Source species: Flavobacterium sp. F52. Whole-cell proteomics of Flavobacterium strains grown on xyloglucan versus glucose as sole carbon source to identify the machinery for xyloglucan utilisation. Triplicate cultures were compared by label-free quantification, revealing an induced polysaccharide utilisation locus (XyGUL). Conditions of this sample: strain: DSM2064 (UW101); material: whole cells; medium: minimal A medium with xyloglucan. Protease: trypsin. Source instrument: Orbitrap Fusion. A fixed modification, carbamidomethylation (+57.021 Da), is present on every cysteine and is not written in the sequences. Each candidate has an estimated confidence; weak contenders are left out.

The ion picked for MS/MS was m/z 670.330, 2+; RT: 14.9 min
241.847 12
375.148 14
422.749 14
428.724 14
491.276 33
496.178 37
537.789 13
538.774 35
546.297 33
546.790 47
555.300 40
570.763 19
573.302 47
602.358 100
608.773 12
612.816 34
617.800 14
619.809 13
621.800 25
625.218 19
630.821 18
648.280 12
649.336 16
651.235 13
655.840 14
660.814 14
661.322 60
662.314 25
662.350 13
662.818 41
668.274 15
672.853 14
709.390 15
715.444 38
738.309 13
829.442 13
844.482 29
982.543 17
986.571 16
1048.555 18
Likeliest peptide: DDQHELGELKR
Reliability: confident, 99%
Lower-ranked matches: none close
Mods: none; Monoisotopic mass: 1338.6528 Da; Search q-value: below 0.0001; Order not fixed by the main ion series: G7-R11
Ion assignments: 422.749 is y7 2+; 491.276 is y8 2+; 496.178 is b4; 546.297 is y9-H2O 2+; 546.790 is y9-NH3 2+; 555.300 is y9 2+; 602.358 is y5; 612.816 is y10 2+; 625.218 is b5; 661.322 is prec-H2O 2+; 715.444 is y6; 738.309 is b6; 844.482 is y7